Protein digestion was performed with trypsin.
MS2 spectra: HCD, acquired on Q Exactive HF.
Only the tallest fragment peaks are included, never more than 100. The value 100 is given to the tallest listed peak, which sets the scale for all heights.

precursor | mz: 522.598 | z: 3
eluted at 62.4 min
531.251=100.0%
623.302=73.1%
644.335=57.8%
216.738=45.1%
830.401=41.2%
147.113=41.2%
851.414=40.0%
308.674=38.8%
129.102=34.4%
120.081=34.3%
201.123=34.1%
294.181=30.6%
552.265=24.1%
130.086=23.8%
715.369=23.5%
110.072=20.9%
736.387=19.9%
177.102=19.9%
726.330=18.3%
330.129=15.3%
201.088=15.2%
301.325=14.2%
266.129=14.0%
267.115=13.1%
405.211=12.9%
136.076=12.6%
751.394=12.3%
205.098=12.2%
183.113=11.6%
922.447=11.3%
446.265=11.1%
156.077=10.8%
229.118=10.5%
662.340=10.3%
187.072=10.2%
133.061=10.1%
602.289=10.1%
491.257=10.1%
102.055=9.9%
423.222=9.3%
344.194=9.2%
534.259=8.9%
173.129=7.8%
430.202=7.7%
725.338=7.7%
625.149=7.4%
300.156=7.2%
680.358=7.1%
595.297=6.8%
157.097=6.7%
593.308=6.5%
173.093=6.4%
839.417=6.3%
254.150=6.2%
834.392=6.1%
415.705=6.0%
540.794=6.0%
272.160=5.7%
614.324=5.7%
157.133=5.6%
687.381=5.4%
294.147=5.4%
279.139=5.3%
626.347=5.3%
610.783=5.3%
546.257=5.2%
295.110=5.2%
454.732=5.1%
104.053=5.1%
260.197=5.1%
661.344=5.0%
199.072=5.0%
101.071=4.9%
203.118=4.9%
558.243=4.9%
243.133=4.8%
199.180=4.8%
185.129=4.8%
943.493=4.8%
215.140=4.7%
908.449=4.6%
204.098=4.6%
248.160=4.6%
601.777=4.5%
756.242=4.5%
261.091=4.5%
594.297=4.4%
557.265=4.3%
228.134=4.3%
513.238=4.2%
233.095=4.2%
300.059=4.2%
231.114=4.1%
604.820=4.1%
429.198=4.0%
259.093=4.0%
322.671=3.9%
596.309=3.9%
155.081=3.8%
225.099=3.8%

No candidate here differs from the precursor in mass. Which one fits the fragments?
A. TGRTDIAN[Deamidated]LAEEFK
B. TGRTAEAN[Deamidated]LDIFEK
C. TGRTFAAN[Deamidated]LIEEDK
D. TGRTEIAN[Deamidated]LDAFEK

A; TGRTDIAN[Deamidated]LAEEFK.

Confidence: secure
Peaks accounted for: 102.055 immonium E | 120.081 immonium F | 129.102 y1-H2O | 130.086 y1-NH3 | 147.113 y1 | 157.133 internal-IA-CO | 173.093 internal-AE-CO | 185.129 internal-IA | 187.072 internal-AN[Deamidated] | 201.088 internal-AE | 201.123 internal-DI-CO | 229.118 internal-DI | 259.093 internal-EE | 266.129 b5++ | 294.181 y2 | 300.156 internal-DIA | 322.671 b6++ | 330.129 internal-AEE | 405.211 y3-H2O | 415.705 b8++ | 423.222 y3 | 429.198 internal-N[Deamidated]LAE | 430.202 internal-GRTD | 513.238 b5-H2O | 531.251 b5 | 534.259 y4-H2O | 552.265 y4 | 623.302 y5 | 644.335 b6 | 687.381 a7 | 715.369 b7 | 736.387 y6 | 830.401 b8 | 834.392 y7-NH3 | 851.414 y7 | 922.447 y8 | 943.493 b9